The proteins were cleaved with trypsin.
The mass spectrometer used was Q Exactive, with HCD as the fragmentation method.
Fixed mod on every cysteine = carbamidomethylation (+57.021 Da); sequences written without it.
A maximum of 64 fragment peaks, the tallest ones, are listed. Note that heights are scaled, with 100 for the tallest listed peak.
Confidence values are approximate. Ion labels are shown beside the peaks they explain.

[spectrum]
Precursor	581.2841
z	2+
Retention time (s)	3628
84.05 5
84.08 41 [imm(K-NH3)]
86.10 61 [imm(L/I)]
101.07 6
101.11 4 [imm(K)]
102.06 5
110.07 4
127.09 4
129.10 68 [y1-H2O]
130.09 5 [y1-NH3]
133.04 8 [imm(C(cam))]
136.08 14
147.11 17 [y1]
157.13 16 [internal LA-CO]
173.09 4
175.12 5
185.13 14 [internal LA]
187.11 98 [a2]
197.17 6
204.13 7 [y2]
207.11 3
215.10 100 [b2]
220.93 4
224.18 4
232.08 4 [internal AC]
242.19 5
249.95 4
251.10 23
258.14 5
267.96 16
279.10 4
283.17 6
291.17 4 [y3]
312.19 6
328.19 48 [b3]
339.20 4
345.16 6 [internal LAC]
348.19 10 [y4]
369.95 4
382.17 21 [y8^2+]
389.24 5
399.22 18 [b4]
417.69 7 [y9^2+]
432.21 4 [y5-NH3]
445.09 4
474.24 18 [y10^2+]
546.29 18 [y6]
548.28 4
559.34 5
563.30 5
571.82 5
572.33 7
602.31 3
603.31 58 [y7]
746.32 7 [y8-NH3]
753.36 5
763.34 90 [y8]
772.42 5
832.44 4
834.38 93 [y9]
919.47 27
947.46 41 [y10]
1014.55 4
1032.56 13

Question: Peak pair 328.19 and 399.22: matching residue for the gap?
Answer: It works out to 71.03, which fits alanine (A) (residue mass 71.04).

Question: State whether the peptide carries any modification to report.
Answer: The answer is no.

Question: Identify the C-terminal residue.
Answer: Lysine [K].

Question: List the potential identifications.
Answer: DVLACGPTGSGK
Probability: 99%

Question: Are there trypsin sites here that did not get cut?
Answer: Zero.